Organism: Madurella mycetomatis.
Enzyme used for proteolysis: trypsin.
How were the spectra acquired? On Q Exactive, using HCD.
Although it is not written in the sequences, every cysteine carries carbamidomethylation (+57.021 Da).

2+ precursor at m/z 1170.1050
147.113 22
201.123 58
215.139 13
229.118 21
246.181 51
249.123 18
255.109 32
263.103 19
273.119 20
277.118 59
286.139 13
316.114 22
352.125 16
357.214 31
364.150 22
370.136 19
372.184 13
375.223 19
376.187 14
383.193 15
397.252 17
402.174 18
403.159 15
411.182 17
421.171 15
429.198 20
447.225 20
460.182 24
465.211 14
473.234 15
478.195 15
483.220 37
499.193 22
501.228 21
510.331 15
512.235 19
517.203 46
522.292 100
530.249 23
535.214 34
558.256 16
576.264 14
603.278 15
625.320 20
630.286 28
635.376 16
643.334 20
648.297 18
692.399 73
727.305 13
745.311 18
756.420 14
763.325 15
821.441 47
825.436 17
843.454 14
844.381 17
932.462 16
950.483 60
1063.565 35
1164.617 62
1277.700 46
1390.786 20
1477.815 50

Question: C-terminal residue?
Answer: K, that is, lysine.

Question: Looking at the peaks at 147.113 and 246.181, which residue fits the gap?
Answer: The gap is 99.068, which matches valine (V), residue mass 99.068.

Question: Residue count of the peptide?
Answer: The peptide is 22 residues long.

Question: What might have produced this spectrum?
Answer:
  DLGGGTFDVSLLTIEEGIFEVK (0.99)

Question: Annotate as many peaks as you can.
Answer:
y1: 147.11
y2: 246.18
y3: 375.22
y4: 522.29
y5: 635.38
y6: 692.40
y7: 821.44
y8: 950.48
y9: 1063.57
y10: 1164.62
y11: 1277.70
y12: 1390.79
y13: 1477.82
b2: 229.12
b3: 286.14
b6: 501.23
b7: 648.30
b8: 763.33
y3-H2O: 357.21
b6-H2O: 483.22
b7-H2O: 630.29
b8-H2O: 745.31
b9-H2O: 844.38
a2: 201.12
a6: 473.23
int LT: 215.14
int TF: 249.12
int FD: 263.10
int GGGT: 273.12
int FE: 277.12
int EEG: 316.11
int TFD: 364.15
int FEV: 376.19
int GTFD: 421.17
int IEEG: 429.20
int EGIF: 447.23

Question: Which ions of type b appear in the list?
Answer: b2, b3, b6, b7 and b8.

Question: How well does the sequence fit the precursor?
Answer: Using the theoretical m/z of 1170.1045, one obtains an error of +0.4 ppm.

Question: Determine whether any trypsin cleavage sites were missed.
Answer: Missed cleavages: none.

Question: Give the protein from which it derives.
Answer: Heat shock 70 kDa protein (MMYC01_202034, A0A175WDC7), residues 197 to 218.